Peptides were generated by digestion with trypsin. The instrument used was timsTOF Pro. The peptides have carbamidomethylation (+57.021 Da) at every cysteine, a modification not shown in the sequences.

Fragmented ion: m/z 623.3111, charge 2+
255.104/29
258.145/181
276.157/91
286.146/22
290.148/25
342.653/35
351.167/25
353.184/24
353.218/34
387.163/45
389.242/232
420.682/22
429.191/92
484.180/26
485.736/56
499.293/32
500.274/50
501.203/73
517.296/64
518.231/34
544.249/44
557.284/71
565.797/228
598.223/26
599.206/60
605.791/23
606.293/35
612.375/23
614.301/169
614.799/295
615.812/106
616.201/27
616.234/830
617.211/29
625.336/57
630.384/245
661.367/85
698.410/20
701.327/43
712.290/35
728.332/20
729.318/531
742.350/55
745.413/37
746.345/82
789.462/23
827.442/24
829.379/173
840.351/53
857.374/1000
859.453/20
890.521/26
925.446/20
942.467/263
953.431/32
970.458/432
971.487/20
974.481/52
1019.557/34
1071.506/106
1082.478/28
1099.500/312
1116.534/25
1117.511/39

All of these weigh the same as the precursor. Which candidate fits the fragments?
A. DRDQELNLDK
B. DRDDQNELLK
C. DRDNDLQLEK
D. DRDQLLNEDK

Answer: C (DRDNDLQLEK). Totals of matched b and y ions: 5 for A, 5 for B, 17 for C and 5 for D.

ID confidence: 0.99
Interpreted peaks:
b2-NH3: 255.10
y2-H2O: 258.15
y2: 276.16
b3: 387.16
y3: 389.24
b7-NH3^2: 420.68
b7^2: 429.19
b4-NH3: 484.18
b8^2: 485.74
y4-H2O: 499.29
y4-NH3: 500.27
b4: 501.20
y4: 517.30
y9-NH3^2: 557.28
y9^2: 565.80
b5-H2O: 598.22
b5-NH3: 599.21
y5-H2O: 612.38
p-H2O^2: 614.30
p-NH3^2: 614.80
b5: 616.23
y5: 630.38
a6: 701.33
b6-NH3: 712.29
b6: 729.32
y6: 745.41
a7: 829.38
b7-NH3: 840.35
b7: 857.37
y7: 859.45
a8: 942.47
b8-NH3: 953.43
b8: 970.46
y8: 974.48
a9: 1071.51
b9-NH3: 1082.48
b9: 1099.50